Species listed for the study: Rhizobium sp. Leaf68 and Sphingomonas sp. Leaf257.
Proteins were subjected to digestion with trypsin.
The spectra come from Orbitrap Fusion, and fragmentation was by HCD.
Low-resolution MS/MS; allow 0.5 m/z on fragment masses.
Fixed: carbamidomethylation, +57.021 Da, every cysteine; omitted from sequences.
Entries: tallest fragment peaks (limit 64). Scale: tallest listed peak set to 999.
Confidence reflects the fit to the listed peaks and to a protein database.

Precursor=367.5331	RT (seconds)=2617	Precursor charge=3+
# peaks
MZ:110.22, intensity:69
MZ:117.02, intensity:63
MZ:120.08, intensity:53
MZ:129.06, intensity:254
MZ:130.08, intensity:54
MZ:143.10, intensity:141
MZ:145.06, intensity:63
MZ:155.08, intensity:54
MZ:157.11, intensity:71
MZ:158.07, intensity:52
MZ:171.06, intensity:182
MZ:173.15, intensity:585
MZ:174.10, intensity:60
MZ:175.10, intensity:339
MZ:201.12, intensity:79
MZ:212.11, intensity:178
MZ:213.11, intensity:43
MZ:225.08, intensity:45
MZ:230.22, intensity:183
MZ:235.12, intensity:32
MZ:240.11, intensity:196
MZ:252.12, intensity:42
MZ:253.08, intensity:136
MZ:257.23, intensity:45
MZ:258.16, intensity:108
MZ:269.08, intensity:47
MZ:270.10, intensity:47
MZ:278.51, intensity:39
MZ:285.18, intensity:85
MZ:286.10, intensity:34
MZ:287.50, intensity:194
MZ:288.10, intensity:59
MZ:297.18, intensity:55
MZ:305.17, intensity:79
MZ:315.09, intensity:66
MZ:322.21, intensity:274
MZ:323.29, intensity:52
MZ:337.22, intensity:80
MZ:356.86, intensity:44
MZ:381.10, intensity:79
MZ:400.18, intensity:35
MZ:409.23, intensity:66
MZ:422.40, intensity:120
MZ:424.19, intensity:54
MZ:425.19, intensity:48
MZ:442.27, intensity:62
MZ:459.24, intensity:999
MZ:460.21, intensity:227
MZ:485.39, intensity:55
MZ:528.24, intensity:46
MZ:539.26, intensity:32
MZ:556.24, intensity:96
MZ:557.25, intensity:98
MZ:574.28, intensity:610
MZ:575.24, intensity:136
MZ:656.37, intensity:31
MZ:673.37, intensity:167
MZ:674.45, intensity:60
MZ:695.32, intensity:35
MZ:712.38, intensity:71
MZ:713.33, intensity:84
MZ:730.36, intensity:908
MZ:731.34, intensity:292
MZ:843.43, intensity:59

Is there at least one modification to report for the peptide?
No, none.

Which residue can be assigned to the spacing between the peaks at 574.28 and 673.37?
Subtraction gives 99.09, which matches the residue mass of valine (V) (99.07).

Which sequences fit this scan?
LGSLGVDHFR 99%

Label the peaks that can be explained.
110.22 = immonium H | 120.08 = immonium F | 143.10 = a2 | 157.11 = y1-H2O | 171.06 = b2 | 175.10 = y1 | 230.22 = a3 or y3²⁺ | 240.11 = b3-H2O | 258.16 = b3 | 322.21 = y2 | 337.22 = y5²⁺ | 422.40 = y7²⁺ | 442.27 = y3-NH3 | 459.24 = y3 | 460.21 = y3+i | 556.24 = y4-H2O | 557.25 = y4-NH3 | 574.28 = y4 | 575.24 = y4+i | 673.37 = y5 | 674.45 = y5+i | 712.38 = y6-H2O | 713.33 = y6-NH3 | 730.36 = y6 | 731.34 = y6+i | 843.43 = y7

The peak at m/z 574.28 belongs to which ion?
That's y4 at m/z 574.28, in other words the last 4 residues (DHFR), charge 1+.